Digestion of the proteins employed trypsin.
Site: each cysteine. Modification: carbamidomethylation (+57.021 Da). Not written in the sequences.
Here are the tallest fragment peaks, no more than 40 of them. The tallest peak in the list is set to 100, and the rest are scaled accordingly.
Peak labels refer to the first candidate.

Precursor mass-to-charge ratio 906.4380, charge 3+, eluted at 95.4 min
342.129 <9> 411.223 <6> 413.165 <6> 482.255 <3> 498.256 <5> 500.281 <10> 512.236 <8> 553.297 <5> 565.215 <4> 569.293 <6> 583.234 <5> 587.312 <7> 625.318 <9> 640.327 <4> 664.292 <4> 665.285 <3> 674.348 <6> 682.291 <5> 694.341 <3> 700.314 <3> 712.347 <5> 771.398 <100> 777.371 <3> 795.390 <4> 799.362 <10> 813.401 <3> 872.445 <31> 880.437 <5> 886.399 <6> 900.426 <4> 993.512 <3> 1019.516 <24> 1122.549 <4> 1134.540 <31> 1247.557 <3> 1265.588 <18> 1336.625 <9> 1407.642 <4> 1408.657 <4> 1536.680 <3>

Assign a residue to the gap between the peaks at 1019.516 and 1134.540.
For a gap of 115.024, the match is aspartate (D), with residue mass 115.027.

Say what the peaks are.
y4: 500.281
y5: 587.312
y6: 674.348
y7: 771.398
y8: 872.445
y9: 1019.516
y10: 1134.540
y11: 1265.588
y12: 1336.625
y13: 1407.642
y14: 1536.680
b7: 700.314
b8: 813.401
b9: 900.426
y11-H2O: 1247.557
b6-H2O: 583.234
b8-H2O: 795.390
internal PED: 342.129
internal PALE: 411.223
internal PEDA: 413.165
internal PEDAV: 512.236
internal PALEAA: 553.297
internal PEDAVL: 625.318
y13 M+1: 1408.657

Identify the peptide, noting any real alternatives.
STPEDAVLSPALEAAMDFTPSSPVER - almost certain

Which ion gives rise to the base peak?
The m/z 771.398 peak is y7, meaning the last 7 residues (PSSPVER), charge 1+.

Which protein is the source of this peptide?
WW domain-containing protein (SMACR_12886, A0A8S8ZYV8), residues 946 to 971.

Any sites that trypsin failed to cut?
No missed sites.

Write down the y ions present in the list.
y4, y5, y6, y7, y8, y9, y10, y11, y12, y13 and y14.